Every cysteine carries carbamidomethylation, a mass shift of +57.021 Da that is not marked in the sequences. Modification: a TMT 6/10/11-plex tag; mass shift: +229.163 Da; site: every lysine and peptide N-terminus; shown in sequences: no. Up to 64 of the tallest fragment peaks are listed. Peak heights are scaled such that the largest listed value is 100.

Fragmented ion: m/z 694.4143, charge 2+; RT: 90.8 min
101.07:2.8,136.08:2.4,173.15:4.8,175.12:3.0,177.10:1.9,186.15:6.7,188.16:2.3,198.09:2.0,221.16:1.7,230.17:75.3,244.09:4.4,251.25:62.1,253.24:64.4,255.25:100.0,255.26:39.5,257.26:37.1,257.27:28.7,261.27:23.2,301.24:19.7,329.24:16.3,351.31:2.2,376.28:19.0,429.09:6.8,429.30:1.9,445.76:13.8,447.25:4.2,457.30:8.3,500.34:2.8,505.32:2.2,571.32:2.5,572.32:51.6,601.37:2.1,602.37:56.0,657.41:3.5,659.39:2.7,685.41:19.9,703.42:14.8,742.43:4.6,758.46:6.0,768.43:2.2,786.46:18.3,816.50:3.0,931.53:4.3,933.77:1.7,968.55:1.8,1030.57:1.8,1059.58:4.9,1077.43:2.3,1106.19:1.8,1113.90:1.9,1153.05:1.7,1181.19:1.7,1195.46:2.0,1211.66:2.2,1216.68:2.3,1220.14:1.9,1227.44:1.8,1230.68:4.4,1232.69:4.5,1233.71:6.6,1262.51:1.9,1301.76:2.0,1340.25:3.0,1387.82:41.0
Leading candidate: VQDLTPEK
How sure: very strong
Mods: only the fixed ones | Error: +1.2 ppm | Share of listed intensity explained: 44% | Bond coverage: 7 of 7 | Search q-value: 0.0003 | From protein: Aspartate--tRNA ligase, cytoplasmic (A0A3Q2CH56) | Protein's organism: Cyprinodon variegatus | Neutral mass: 1386.814 Da | Order taken from the database: none
What each peak is: imm Q 101.07, whole tag 230.17, a1+ 301.24, b1+ 329.24, y1+ 376.28, a2+ 429.30, b2+ 457.30, y2+ 505.32, b3+ 572.32, y3+ 602.37, a4+ 657.41, b4+ 685.41, y4+ 703.42, a5+ 758.46, b5+ 786.46, y5+ 816.50, y6+ 931.53, y7+ 1059.58, prec+ 1387.82

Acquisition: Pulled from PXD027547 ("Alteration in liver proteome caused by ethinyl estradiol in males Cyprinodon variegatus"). The sample analysed here came from Cyprinodon variegatus. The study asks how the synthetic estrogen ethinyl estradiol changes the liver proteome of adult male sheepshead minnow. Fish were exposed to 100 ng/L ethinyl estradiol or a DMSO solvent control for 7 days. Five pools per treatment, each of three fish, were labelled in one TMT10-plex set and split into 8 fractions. The digestion used trypsin. Spectrometer: LTQ Orbitrap Elite.